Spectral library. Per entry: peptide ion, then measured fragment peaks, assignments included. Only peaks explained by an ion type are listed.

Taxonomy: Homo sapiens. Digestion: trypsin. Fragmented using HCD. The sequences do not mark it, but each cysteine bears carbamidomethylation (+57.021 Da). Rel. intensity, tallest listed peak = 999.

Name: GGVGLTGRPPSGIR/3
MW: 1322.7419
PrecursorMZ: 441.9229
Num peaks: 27
112.088 40 immonium R-NH3
129.103 90 int(GV-CO)
143.118 112 int(GL-CO)
157.098 20 int(GV)
158.093 36 y1-NH3
171.113 54 int(GL)
175.120 231 y1
196.109 35 b3-H2O
214.120 53 b3
215.140 19 int(LT)
243.146 47 a4
271.142 52 b4
313.686 63 y6 2+
315.180 87 int(TGR)
383.225 18 y7-NH3 2+
420.248 193 y8 2+
435.918 18 p-H2O 3+
470.772 538 y9 2+
518.313 29 y10-H2O 2+
527.316 185 y10 2+
529.315 70 y5
546.820 132 y11-H2O 2+
555.825 999 y11 2+
609.344 41 y6-NH3
626.365 499 y6
822.461 65 y8-NH3
923.510 80 y9-NH3
Reliability: very strong

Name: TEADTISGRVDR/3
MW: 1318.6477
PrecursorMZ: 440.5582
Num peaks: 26
159.077 23 int(AD-CO)
175.120 141 y1
187.072 26 int(AD)
203.103 386 a2
213.088 20 b2-H2O
231.098 202 b2
270.109 13 int(ADT-H2O)
288.119 34 int(ADT)
301.674 10 y5 2+
302.136 13 b3
345.189 51 y6 2+
389.215 10 y3
399.152 11 b4-H2O
401.731 50 y7 2+
443.253 15 y8-H2O 2+
452.255 408 y8 2+
500.764 16 y9-H2O 2+
509.769 204 y9 2+
536.283 50 y10-H2O 2+
545.288 999 y10 2+
585.313 30 y5-NH3
600.803 77 y11-H2O 2+
609.809 199 y11 2+
672.345 121 y6-NH3
689.370 13 y6
785.433 23 y7-NH3
Reliability: very strong